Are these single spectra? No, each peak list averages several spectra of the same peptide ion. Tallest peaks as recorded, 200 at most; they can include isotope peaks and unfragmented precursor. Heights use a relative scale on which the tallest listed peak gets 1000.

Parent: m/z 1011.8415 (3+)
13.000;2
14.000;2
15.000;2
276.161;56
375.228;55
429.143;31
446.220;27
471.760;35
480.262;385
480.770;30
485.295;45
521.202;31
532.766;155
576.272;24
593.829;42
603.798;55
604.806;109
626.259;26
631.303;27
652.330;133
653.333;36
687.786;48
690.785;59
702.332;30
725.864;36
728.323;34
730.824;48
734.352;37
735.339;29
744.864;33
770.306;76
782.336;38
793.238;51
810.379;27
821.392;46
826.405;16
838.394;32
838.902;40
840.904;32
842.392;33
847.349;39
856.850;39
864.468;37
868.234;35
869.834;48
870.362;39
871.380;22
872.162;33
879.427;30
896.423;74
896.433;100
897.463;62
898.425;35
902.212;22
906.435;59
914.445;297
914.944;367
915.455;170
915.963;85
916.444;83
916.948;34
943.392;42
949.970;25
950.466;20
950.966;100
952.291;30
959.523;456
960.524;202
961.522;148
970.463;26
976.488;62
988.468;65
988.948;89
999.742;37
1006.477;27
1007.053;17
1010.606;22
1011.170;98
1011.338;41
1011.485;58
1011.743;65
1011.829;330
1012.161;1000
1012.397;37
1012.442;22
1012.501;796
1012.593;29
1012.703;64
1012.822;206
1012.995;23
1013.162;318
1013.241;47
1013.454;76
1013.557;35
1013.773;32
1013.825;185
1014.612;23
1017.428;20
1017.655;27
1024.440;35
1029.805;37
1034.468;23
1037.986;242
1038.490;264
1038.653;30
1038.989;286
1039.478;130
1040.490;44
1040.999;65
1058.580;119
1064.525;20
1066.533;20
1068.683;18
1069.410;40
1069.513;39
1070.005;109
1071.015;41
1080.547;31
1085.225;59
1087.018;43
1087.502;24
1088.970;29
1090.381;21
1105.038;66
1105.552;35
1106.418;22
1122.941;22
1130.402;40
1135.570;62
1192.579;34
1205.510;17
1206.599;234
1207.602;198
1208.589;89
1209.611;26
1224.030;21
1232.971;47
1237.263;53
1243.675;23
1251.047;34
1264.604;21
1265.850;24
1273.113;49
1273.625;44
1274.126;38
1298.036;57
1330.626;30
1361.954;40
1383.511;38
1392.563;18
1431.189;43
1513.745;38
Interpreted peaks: 276.161 -> y2 +TR; 375.228 -> y3 +V; 652.330 -> y5 +YN; 959.523 -> y8 +PPL; 480.262 -> y8²⁺; 1058.580 -> y9 +V; 593.829 -> y10²⁺ +Q; 1243.675 -> y11 +G; 914.445 -> y17²⁺; 949.970 -> y18²⁺ +A; 1069.513 -> y21²⁺ +PAA; 1105.038 -> y22²⁺ +A; 896.433 -> b8; 1064.525 -> b10 +PA; 532.766 -> b10²⁺; 1135.570 -> b11 +A; 1206.599 -> b12 +A; 603.798 -> b12²⁺; 838.394 -> b17²⁺; 988.468 -> b20²⁺ +DGQ; 1037.986 -> b21²⁺ +V; 1273.113 -> b25²⁺; 471.760 -> y8-NH3²⁺; 879.427 -> b8-NH3; 976.488 -> b9-NH3; 1264.604 -> b25-NH3²⁺; 1011.829 -> prec³⁺; 480.770 -> y8²⁺ isotope; 653.333 -> y5 isotope; 838.902 -> b17²⁺ isotope; 914.944 -> y17²⁺ isotope; 915.455 -> y17²⁺ 2nd isotope; 915.963 -> y17²⁺ 3rd isotope; 950.466 -> y18²⁺ isotope; 960.524 -> y8 isotope; 961.522 -> y8 2nd isotope; 1012.161 -> prec³⁺ isotope; 1012.501 -> prec³⁺ 2nd isotope; 1012.822 -> prec³⁺ 3rd isotope; 1038.490 -> b21²⁺ isotope; 1038.989 -> b21²⁺ 2nd isotope; 1039.478 -> b21²⁺ 3rd isotope; 1105.552 -> y22²⁺ isotope; 1207.602 -> b12 isotope; 1208.589 -> b12 2nd isotope; 1209.611 -> b12 3rd isotope; 1273.625 -> b25²⁺ isotope; 1274.126 -> b25²⁺ 2nd isotope
Potential peptides:
* RPVEVEDAPAAAPPSGMDGQVPPLYNVTR: probable
Molecular formula: C132H209N37O43S
Intensity explained: 62%
Cleavages seen: 14 of 28

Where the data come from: Sample species: Zea mays. Fragmentation was carried out by CID.